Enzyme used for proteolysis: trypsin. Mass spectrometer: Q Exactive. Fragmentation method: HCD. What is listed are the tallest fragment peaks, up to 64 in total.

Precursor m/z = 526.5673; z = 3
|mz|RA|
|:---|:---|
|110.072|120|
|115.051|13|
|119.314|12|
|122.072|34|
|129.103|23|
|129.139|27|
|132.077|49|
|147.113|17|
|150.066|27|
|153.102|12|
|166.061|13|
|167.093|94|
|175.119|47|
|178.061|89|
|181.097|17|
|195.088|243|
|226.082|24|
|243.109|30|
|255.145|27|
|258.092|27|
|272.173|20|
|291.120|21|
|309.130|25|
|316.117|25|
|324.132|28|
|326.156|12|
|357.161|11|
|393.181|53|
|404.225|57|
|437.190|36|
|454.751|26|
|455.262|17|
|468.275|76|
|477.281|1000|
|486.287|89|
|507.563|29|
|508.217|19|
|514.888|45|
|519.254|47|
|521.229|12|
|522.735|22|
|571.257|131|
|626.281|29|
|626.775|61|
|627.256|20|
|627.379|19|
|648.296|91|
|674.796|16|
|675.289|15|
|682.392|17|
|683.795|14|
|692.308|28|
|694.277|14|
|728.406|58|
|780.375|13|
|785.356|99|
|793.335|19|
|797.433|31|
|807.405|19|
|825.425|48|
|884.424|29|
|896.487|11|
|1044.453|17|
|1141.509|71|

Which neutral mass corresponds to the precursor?
1576.680 Da = 3 × (m/z − 1.00728).

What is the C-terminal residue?
Arginine [R].

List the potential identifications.
GHNQPC[Carbamidomethyl]VHEDTQR, probability 99%

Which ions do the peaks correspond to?
b2+ 195.088, y9++ 571.257, imm(H) 110.072, y6+ 785.356, a2+ 167.093, y5+ 648.296, y9+ 1141.509, y10-NH3++ 626.775, y3+ 404.225, y6++ 393.181, y1+ 175.119, y4+ 519.254, b4+ 437.190, y12+++ 507.563, y7+ 884.424, y10-H2O++ 626.281, y11++ 692.308, b3+ 309.130, y8++ 522.735, b3-H2O+ 291.120, b7+ 793.335, y8+ 1044.453, y11-NH3++ 683.795, b6+ 694.277, int. PC[Carbamidomethyl]V 357.161